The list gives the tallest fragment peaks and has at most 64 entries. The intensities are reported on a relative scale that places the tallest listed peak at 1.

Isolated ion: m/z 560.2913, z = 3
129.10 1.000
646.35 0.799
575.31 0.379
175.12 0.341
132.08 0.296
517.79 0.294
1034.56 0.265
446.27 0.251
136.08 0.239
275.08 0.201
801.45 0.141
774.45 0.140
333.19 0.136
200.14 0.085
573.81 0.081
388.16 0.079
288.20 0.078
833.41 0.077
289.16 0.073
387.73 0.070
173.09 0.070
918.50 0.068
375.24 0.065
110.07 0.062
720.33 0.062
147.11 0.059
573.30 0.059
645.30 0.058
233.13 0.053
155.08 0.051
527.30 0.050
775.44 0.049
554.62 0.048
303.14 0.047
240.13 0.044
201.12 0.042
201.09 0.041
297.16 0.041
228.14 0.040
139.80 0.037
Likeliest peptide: NC(+57.02)LKEPYKAEALSR
Confidence: 0.99
Elemental formula: C72H119N21O23S; Error: +0.7 ppm; Matched intensity: 58%; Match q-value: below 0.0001; From protein: Vacuolar cation/proton exchanger (A0A3Q7J9Z7); Taxon: Solanum lycopersicum; Precursor neutral mass: 1677.852 Da; Order not fixed by the main ion series: N1-C2, K4-E5, P6-Y7, L12-S13
Peak identities: 136.08 (Y immonium), 173.09 (internal AE-28), 175.12 (y1), 200.14 (internal KA), 201.09 (internal AE), 201.12 (internal LS), 275.08 (b2), 375.24 (y3), 387.73 (y7^2), 388.16 (b3), 446.27 (y4), 517.79 (y9^2), 554.62 (precursor-17^3), 573.30 (y10-18^2), 575.31 (y5), 645.30 (b5), 646.35 (y6), 774.45 (y7), 1034.56 (y9)

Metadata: Sample: Solanum lycopersicum. The sample was digested using trypsin. Measurements were performed with Q Exactive as the instrument.